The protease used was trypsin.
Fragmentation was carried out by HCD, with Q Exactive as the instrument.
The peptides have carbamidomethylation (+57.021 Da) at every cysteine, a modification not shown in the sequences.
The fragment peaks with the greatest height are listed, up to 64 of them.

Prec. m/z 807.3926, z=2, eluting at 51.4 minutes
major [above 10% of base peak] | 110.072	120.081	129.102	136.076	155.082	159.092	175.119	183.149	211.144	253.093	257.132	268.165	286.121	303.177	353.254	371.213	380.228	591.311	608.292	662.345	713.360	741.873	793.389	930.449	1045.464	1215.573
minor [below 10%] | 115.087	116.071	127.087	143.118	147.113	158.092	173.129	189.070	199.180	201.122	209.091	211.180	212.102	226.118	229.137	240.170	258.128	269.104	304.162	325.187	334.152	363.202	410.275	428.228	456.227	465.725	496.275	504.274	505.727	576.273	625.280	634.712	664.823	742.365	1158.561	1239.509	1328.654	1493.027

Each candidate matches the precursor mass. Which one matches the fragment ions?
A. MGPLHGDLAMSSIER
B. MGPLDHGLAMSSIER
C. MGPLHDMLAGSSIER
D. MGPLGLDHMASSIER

Pick D, MGPLGLDHMASSIER.

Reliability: confident
Peak annotations: 110.07 (Imm-H), 127.09 (internal-GP-CO), 155.08 (internal-GP), 158.09 (y1-NH3), 173.13 (internal-SI-CO), 175.12 (y1), 183.15 (internal-PL-CO), 189.07 (b2), 201.12 (internal-SI), 211.14 (internal-PL), 253.09 (internal-DH), 258.13 (a3), 268.17 (internal-GPL), 269.10 (internal-HM), 286.12 (b3), 304.16 (y2), 325.19 (internal-GPLG), 456.23 (b5), 465.73 (y8 2+), 496.28 (internal-PLGLD), 504.27 (y4), 591.31 (y5), 608.29 (y11 2+), 662.35 (y6), 664.82 (y12 2+), 713.36 (y13 2+), 741.87 (y14 2+), 793.39 (y7), 930.45 (y8), 1045.46 (y9), 1158.56 (y10), 1215.57 (y11), 1328.65 (y12)